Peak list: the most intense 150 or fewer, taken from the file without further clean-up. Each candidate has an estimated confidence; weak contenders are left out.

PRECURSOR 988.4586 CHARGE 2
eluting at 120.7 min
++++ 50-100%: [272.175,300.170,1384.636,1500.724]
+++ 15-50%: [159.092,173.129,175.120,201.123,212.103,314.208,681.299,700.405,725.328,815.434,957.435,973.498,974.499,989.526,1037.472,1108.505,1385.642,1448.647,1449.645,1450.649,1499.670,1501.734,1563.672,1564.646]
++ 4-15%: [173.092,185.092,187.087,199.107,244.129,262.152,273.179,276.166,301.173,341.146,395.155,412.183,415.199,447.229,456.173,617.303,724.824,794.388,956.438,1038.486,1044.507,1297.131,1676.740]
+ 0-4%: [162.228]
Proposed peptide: IWLDPNEANEISM[Oxidation]ANSR (fair, 75%)
Precursor neutral mass: 1974.903 Da
Annotated peaks:
Imm-W 159.092
int. IS-CO 173.129
y(1) 175.120
int. IS 201.123
int. PN 212.103
y(2) 262.152
a(2) 272.175
a(2) isotope 273.179
b(2) 300.170
b(2) isotope 301.173
int. PNE 341.146
int. PNEA 412.183
int. WLD 415.199
y(4) 447.229
int. DPNE 456.173
y(6)-CH4SO 617.303
y(6) 681.299
y(13)++ 724.824
y(7) 794.388
y(9) 1037.472
y(10)-CH4SO 1044.507
y(10) 1108.505
y(13) 1448.647
y(13) isotope 1449.645
y(13) 2nd isotope 1450.649
y(14)-CH4SO 1499.670
y(14) 1563.672
y(15) 1676.740

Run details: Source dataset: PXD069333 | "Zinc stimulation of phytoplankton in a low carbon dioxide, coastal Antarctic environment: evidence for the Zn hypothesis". Sample details: organism: marine phytoplankton community (marine metagenome); material: seawater particulate biomass on GFF filter; setting: coastal Antarctic surface ocean, shipboard incubation; treatment: unamended control. Proteins were cut into peptides with trypsin. Recorded on Orbitrap Fusion.